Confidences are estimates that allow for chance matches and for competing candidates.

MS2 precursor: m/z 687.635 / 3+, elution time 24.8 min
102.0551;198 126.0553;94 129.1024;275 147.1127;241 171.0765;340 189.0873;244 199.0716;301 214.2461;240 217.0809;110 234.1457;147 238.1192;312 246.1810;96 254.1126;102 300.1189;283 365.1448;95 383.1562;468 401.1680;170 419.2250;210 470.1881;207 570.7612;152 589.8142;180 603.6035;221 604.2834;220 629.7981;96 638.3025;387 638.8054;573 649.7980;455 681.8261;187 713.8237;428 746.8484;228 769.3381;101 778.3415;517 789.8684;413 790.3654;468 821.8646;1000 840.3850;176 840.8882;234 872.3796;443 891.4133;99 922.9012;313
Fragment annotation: y15^2 = 821.8646; y14^2 = 778.3415; y12^2 = 649.7980; y16^2 = 872.3796; y13^2 = 713.8237; y17^2 = 922.9012; b2-H2O = 199.0716; b3-H2O = 300.1189; y1-H2O = 129.1024; a2 = 189.0873; y1 = 147.1127; y16-CH4SO^2 M+1 = 840.8882; y4 = 419.2250; a1 = 102.0551; y13-CH4SO^2 = 681.8261; y16-CH4SO^2 = 840.3850; b4-H2O = 401.1680; y10^2 = 570.7612; y2 = 234.1457; b2 = 217.0809; y14-H2O^2 = 769.3381
Peptide candidates: {"ESTTSEQSARMTAM(+15.99)DNASK": "medium", "ESTTSEQSARM(+15.99)TAMDNASK": "very low"}
The peaks do not settle the modification site.
Protein: ATP synthase F(1) complex subunit gamma, mitochondrial (Atp5f1c, Q91VR2)
Species: Mus musculus
Observed mass: 2059.883 Da

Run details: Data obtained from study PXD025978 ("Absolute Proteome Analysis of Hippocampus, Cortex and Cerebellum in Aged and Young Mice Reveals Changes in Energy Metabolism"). The sample material stems from Mus musculus. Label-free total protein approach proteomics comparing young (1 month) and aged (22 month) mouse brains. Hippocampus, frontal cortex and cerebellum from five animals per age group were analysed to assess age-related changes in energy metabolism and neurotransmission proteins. Sample conditions: strain: C57BL/10J; extract: SDS lysate, MED FASP LysC and trypsin digest. Protein cleavage by trypsin. The mass spectrometer used was Q Exactive HF, with HCD as the fragmentation method.